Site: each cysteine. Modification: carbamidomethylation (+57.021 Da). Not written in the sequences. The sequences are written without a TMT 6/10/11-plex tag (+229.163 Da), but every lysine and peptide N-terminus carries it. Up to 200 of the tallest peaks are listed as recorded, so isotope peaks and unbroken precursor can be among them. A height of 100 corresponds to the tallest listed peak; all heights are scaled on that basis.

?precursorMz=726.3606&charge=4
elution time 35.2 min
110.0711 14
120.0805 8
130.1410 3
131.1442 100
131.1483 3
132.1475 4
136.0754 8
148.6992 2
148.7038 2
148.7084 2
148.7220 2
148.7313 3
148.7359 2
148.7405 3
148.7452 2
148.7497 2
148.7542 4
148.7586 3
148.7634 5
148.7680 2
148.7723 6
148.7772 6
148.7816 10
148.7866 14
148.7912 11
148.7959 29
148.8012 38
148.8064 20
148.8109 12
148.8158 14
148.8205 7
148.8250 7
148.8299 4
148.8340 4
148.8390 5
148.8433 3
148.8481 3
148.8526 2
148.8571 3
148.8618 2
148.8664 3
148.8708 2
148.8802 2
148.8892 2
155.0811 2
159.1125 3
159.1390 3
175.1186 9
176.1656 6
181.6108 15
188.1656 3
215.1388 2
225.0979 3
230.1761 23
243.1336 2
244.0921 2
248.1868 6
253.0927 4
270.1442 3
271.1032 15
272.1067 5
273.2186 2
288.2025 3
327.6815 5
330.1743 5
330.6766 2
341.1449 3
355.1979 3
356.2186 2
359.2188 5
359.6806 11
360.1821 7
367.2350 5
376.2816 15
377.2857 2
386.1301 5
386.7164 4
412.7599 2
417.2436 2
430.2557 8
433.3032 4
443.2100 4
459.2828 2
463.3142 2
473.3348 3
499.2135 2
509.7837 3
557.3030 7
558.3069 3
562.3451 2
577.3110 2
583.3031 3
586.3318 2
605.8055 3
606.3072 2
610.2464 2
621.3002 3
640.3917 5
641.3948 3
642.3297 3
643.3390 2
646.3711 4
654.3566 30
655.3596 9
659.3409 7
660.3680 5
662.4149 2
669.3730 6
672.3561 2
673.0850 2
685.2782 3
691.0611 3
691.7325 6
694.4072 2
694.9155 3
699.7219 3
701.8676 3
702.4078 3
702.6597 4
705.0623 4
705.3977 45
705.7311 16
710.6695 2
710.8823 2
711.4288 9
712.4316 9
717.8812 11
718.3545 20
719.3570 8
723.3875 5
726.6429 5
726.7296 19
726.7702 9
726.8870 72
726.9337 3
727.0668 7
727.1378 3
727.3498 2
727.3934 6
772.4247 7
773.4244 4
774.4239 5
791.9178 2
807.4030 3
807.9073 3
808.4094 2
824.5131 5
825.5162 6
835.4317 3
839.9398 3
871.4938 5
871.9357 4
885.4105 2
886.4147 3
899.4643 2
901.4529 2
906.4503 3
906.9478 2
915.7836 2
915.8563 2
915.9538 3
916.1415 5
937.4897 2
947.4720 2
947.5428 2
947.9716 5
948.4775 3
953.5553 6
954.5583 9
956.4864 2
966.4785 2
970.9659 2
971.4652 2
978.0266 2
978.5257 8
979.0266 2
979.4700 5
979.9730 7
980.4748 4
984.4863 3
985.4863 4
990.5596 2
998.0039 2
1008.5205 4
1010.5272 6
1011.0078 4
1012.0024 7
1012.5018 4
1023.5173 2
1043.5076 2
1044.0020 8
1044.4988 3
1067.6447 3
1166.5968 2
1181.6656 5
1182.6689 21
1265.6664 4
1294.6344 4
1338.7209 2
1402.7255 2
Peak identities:
y1	175.1186
y3	417.2436
y5	621.3002
y6	718.3545
y6^2+	359.6806
b1	367.2350
b3	659.3409
b3^2+	330.1743
b4	772.4247
b4^2+	386.7164
b5	871.4938
b6^2+	509.7837
b7^2+	583.3031
b11^2+	807.4030
b14^2+	979.4700
b15^2+	1043.5076
y6-64	654.3566
y6-64^2+	327.6815
y9-64	1010.5272
b13-17^2+	906.4503
b14-17^2+	970.9659
immonium H	110.0711
immonium F	120.0805
immonium Y	136.0754
reporter ion	130.1410
reporter ion	131.1442
reporter ion	131.1483
reporter ion isotope	132.1475
b3^2+ isotope	330.6766
y6^2+ isotope	360.1821
y6-64 isotope	655.3596
y6 isotope	719.3570
b4 isotope	773.4244
b11^2+ isotope	807.9073
b11^2+ 2nd isotope	808.4094
b13-17^2+ isotope	906.9478
b14-17^2+ isotope	971.4652
b14^2+ isotope	979.9730
b14^2+ 2nd isotope	980.4748
Match: HYEIVFM[+15.9949]VHPDQSEQVPGM[+15.9949]IER
Confidence: 90%
PTMs: oxidation on M7 and oxidation on M19 | Chemical formula: C125[13C]4H197N32[15N]O39S2 | Matched intensity: 27% | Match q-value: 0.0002 | Observed mass: 2901.413 Da | Order taken from the database: Y2-E3, V8-D11, Q12-E14, G18-M19, I20-E21

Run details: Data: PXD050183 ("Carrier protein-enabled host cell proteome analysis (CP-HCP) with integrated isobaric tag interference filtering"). The analysed material came from Escherichia coli. Conditions of this sample: strain: DH5-alpha; material: cell lysate digest; medium: LB broth. enzyme=trypsin. Recorded with HCD fragmentation (instrument: Orbitrap Fusion).